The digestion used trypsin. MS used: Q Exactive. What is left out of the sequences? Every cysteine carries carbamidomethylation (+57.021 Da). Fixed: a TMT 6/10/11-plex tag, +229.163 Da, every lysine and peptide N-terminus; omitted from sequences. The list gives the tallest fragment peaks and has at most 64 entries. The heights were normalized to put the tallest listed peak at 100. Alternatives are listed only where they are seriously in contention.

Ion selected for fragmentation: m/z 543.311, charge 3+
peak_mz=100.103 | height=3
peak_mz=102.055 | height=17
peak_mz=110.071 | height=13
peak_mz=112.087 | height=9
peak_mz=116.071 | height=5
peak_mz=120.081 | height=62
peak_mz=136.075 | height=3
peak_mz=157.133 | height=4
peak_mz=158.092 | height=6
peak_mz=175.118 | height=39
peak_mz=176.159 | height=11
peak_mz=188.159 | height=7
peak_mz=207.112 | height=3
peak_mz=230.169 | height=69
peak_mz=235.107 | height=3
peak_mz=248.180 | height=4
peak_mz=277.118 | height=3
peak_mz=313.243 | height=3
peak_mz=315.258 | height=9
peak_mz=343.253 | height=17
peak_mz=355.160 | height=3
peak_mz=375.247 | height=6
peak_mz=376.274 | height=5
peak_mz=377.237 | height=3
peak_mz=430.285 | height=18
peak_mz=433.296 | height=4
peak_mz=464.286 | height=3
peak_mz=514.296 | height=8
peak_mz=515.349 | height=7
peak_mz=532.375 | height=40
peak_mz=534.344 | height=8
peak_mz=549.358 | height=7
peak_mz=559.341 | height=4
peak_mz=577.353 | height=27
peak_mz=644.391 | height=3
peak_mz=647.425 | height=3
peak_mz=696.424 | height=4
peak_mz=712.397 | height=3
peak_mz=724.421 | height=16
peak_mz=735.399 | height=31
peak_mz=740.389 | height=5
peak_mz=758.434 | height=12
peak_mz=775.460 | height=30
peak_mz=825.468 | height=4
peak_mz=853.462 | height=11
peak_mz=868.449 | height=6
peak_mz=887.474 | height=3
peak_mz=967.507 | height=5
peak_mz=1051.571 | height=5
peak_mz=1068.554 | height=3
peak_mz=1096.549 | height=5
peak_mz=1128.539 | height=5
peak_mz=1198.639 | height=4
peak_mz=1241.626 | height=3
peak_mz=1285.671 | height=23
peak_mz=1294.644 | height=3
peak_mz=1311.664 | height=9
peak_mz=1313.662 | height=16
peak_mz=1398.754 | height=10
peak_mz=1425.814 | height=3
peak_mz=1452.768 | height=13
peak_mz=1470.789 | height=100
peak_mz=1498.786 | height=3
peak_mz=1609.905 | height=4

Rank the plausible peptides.
LSFFENEKR, 0.99

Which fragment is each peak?
imm(E) (102.055), imm(R-NH3) (112.087), imm(F) (120.081), y1-NH3 (158.092), y1 (175.118), internal SF-CO (207.112), intact tag (230.169), internal SF (235.107), internal FE (277.118), a1 (315.258), b1 (343.253), b2 (430.285), y2-NH3 (515.349), y2 (532.375), a3 (549.358), b3-H2O (559.341), b3 (577.353), y3-NH3 (644.391), a4 (696.424), b4 (724.421), y4-NH3 (758.434), y4 (775.460), a5 (825.468), b5 (853.462), y5-NH3 (887.474), b6 (967.507), y6 (1051.571), a7 (1068.554), b7 (1096.549), y7 (1198.639), y8 (1285.671)

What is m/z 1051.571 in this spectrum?
You are looking at y6 at m/z 1051.571, which corresponds to the last 6 residues (FENEKR), charge 1+.

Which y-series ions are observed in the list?
y1, y2, y4, y6, y7 and y8.

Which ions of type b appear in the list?
b1, b2, b3, b4, b5, b6 and b7.